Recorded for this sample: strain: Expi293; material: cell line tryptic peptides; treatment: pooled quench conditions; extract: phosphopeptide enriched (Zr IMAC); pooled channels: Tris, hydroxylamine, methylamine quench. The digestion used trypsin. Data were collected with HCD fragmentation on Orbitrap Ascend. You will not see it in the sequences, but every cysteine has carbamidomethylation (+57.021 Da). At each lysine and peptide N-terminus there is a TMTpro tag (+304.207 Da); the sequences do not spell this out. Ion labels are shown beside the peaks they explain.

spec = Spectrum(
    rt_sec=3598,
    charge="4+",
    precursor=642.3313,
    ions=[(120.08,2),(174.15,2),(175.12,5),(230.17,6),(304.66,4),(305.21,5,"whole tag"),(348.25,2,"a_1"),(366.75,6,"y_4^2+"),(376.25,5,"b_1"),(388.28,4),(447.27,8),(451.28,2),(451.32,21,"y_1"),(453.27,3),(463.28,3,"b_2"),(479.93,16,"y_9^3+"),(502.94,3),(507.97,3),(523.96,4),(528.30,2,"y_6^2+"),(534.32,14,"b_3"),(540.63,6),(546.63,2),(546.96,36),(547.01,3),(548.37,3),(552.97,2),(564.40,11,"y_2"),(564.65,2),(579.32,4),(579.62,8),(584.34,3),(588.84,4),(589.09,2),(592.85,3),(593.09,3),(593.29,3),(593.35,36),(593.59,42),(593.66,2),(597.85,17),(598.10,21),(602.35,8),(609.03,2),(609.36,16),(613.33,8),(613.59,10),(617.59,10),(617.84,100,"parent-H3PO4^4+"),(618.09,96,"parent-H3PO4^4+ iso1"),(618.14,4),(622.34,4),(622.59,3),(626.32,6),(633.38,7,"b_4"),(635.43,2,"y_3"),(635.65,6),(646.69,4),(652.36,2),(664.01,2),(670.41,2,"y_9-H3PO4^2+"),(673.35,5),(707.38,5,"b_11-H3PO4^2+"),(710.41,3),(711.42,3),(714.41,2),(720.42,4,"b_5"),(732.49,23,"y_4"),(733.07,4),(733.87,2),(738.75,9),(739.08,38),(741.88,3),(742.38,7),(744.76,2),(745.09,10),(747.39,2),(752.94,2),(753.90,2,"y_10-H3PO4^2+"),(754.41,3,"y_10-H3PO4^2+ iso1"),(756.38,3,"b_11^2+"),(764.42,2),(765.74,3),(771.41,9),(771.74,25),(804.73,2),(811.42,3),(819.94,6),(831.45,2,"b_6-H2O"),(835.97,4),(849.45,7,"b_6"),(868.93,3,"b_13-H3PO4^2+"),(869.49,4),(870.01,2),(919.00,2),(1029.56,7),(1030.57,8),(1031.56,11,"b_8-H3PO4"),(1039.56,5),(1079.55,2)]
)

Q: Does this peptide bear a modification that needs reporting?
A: Yes, this peptide has phosphorylation on S8 and phosphorylation on S13.

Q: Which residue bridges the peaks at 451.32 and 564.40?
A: Here the gap is 113.08, a match for leucine or isoleucine (L/I) with its residue mass of 113.08.

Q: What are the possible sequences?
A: ASAVSELS[Phospho]PRERS[Phospho]PALK (prob. 0.99)

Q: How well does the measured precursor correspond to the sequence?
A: Against the calculated m/z of 642.3376, the error is -9.9 ppm.

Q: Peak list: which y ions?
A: y1, y2, y3, y4, y6 and y9.

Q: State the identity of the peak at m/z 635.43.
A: m/z 635.43 represents y_3, namely the last 3 residues (ALK), charge 1+.

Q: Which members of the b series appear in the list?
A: b1, b2, b3, b4, b5, b6 and b11.